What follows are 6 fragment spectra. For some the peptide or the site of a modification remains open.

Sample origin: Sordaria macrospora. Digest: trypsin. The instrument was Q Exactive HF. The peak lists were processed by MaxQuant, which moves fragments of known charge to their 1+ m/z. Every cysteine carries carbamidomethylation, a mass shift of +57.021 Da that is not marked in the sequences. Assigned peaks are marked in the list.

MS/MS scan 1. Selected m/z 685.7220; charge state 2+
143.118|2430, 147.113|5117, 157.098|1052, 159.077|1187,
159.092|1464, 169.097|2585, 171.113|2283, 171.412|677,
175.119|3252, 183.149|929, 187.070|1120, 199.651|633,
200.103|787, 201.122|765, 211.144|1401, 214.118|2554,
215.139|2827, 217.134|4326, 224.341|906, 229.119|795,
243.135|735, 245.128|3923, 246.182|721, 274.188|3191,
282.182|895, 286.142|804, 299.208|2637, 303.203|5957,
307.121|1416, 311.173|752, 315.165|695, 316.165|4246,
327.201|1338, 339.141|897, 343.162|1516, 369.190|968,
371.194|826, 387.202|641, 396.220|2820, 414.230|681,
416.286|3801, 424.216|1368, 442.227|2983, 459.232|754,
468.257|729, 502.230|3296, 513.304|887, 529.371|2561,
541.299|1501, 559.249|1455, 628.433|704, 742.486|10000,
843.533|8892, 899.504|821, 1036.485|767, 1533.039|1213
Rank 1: no peptide assigned
Precursor neutral mass: 1369.429 Da

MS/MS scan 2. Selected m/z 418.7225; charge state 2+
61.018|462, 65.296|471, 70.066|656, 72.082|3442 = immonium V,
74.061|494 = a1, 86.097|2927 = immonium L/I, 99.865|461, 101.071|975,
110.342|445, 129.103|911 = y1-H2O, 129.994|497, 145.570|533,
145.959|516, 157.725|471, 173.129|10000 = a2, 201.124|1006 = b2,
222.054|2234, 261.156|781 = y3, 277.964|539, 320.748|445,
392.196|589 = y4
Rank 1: TVLMMGGK, probability 50%
Precursor neutral mass: 835.430 Da

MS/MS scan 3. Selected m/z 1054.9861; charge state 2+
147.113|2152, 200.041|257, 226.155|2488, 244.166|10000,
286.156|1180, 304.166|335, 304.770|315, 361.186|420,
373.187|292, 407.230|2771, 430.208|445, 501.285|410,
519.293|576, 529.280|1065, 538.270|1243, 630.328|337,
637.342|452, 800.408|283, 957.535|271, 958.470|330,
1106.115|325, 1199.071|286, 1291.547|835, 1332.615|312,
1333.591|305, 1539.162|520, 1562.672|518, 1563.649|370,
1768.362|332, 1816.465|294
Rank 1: none found
Precursor neutral mass: 2107.958 Da

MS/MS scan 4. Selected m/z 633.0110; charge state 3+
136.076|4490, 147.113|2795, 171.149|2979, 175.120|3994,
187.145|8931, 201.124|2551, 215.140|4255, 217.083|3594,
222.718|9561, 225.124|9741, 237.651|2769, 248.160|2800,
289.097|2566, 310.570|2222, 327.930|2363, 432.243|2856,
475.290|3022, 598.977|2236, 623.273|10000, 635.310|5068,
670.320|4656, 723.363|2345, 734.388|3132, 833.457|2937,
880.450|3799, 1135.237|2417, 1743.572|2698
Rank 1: no confident match
Precursor neutral mass: 1896.011 Da

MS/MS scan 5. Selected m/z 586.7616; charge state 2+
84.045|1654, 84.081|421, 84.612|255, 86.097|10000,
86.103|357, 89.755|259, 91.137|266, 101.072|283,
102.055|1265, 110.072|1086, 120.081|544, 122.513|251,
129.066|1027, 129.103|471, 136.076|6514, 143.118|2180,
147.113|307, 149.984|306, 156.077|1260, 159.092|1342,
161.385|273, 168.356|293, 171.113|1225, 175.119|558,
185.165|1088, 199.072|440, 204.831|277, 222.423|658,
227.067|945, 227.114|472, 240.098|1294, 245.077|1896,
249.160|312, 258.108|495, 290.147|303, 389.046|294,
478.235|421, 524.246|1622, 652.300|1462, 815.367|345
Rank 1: none found
Precursor neutral mass: 1171.509 Da

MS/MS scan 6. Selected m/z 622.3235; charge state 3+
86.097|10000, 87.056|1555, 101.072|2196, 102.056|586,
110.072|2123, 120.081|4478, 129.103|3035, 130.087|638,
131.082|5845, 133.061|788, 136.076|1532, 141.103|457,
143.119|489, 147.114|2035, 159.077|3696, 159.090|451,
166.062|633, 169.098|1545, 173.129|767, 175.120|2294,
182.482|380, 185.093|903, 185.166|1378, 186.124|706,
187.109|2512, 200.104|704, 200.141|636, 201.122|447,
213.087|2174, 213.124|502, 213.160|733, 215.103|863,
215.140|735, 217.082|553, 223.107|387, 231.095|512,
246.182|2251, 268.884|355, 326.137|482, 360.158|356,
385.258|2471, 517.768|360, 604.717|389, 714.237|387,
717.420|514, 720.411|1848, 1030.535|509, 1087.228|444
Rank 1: not identified
Precursor neutral mass: 1863.949 Da